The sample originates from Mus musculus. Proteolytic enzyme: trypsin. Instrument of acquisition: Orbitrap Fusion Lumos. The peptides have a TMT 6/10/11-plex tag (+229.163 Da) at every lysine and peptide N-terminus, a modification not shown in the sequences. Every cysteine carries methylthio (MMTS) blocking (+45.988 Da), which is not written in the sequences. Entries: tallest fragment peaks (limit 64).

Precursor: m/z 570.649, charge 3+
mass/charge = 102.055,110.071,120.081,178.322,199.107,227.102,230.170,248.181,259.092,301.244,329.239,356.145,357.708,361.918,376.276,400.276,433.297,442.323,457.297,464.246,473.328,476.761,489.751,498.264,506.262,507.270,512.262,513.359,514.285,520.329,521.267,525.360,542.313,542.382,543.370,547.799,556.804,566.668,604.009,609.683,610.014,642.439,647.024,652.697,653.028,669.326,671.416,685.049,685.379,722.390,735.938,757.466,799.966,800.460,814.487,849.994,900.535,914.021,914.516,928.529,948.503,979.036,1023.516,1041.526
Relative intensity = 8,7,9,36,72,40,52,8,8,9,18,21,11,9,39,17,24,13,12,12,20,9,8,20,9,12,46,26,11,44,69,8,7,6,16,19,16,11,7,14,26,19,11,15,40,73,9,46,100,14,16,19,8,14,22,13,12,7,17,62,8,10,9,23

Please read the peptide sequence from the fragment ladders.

Precursor m/z = 570.649, charge = 3+, neutral mass = 1708.925 Da.

y ions read from the C-terminal end; the starting point is water plus a proton (19.018):
y1 376.276: +357.258 = K(+229.16)
y2 433.297: +57.021 = G
y3 520.329: +87.032 = S
y4 669.326: +148.997 = C(+45.99)
What remains between the final y ion and the whole peptide (MH+)? 1040.61 = a gap (residues unknown)

Beginning at a proton (1.007), read the b ions from the N-terminus:
b1 329.239: +328.232 = V with the terminal +229.16
b2 442.323: +113.084 = L/I
b3 543.370: +101.047 = T
b4 642.439: +99.069 = V
b5 757.466: +115.027 = D
b6 814.487: +57.021 = G
b7 928.529: +114.042 = N

The complement of y 669.326 lies 113.08 from b 928.529: L/I

VITVDGNICSGK is the matched peptide, and its calculated mass is 1708.926 Da. The steps do not tell L from I, so the letters chosen there are not shown by the ladders.

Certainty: 0.99
Fragment ions:
376.276 y1
433.297 y2
520.329 y3
669.326 y4
329.239 b1
442.323 b2
543.370 b3
642.439 b4
757.466 b5
814.487 b6
928.529 b7
525.360 b3-H2O
301.244 a1
900.535 a7
230.170 cleaved tag